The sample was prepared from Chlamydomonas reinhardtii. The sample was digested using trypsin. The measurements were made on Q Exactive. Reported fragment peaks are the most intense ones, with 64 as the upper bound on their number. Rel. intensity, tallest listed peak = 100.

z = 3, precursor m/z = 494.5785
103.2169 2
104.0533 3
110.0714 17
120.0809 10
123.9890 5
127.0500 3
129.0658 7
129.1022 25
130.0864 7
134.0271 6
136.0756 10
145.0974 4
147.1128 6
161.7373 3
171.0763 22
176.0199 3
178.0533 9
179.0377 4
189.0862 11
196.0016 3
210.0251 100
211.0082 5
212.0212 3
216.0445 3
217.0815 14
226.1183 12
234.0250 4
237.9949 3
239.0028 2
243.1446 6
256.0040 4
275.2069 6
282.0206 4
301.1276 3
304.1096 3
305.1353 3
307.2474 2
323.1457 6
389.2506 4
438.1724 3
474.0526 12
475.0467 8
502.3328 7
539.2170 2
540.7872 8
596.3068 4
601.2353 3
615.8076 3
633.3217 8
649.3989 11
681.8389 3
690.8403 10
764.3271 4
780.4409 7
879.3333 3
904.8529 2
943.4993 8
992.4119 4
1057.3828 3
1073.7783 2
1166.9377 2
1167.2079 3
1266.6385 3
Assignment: TDGQHYMFLNKK - 99%
Modified residues: none | Theoretical neutral mass: 1480.7133 Da | Mass error: +0.3 ppm | Intensity explained: 41% | Backbone bonds with an ion: 10 of 11 | Species: Chlamydomonas reinhardtii | Observed mass: 1480.714 Da
Labelled peaks: 147.1128 (y1) | 275.2069 (y2) | 389.2506 (y3) | 502.3328 (y4) | 649.3989 (y5) | 780.4409 (y6) | 943.4993 (y7) | 540.7872 (y8 2+) | 633.3217 (y10 2+) | 690.8403 (y11 2+) | 217.0815 (b2) | 539.2170 (b5) | 129.1022 (y1-H2O) | 130.0864 (y1-NH3) | 596.3068 (y9-NH3 2+) | 681.8389 (y11-H2O 2+) | 189.0862 (a2) | 323.1457 (int(GQH)) | 438.1724 (int(DGQH)) | 104.0533 (imm. M) | 110.0714 (imm. H) | 120.0809 (imm. F) | 136.0756 (imm. Y)